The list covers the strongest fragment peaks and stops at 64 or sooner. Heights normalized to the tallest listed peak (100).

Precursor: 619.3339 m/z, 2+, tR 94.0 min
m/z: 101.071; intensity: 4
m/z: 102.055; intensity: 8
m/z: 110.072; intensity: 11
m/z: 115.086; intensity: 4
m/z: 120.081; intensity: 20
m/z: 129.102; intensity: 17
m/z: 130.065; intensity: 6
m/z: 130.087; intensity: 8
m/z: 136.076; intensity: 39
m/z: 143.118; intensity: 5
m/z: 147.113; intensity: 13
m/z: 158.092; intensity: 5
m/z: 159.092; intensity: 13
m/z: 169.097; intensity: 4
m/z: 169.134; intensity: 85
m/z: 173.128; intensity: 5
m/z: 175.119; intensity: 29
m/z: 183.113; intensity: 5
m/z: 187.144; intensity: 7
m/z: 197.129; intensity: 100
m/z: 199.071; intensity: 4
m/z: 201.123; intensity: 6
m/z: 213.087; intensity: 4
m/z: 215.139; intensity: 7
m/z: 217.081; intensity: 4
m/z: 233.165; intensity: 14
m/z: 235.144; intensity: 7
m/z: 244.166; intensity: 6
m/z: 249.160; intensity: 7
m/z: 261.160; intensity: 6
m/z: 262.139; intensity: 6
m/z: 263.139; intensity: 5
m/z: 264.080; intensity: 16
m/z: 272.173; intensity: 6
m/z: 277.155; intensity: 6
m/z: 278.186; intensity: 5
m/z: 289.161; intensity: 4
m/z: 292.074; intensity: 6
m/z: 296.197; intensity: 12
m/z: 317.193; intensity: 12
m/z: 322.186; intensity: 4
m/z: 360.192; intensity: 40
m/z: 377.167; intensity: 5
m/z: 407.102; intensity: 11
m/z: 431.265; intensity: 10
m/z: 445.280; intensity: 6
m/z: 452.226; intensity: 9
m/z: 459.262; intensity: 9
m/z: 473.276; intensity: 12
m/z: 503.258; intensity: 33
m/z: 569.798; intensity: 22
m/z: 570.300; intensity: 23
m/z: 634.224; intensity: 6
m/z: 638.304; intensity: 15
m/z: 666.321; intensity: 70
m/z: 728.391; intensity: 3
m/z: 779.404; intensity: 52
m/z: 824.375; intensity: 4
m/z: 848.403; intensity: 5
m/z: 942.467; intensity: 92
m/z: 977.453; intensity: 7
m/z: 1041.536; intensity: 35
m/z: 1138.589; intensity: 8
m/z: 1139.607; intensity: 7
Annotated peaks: y1 +R = 175.119, y3 +AA = 317.193, y5 +GE = 503.258, y6 +Y = 666.321, y7 +L = 779.404, y8 +Y = 942.467, y9 +V = 1041.536, y10 +P = 1138.589, y10^2 = 569.798, b2 +VP = 197.129, b3 +V = 296.197, b4 +Y = 459.262, y1-NH3 = 158.092, b3-H2O = 278.186, a2 = 169.134, a4 = 431.265, internal VY-CO = 235.144, internal YL-CO = 249.160, internal VY = 263.139, internal YL = 277.155, internal PVY = 360.192, internal PVYL = 473.276, imm E = 102.055, imm Y = 136.076, y10^2 iso1 = 570.300
Peptide matches:
#1 VPVYLYGEAAR 0.99
Modifications: none; Mass error: +2.4 ppm; Matched intensity: 71%; Cleavages seen: 8 of 10; Observed mass: 1236.653 Da

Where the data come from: Species of origin: Homo sapiens. Experimental condition: method: Q Exactive, LC-MS/MS. Peptides were fragmented with HCD.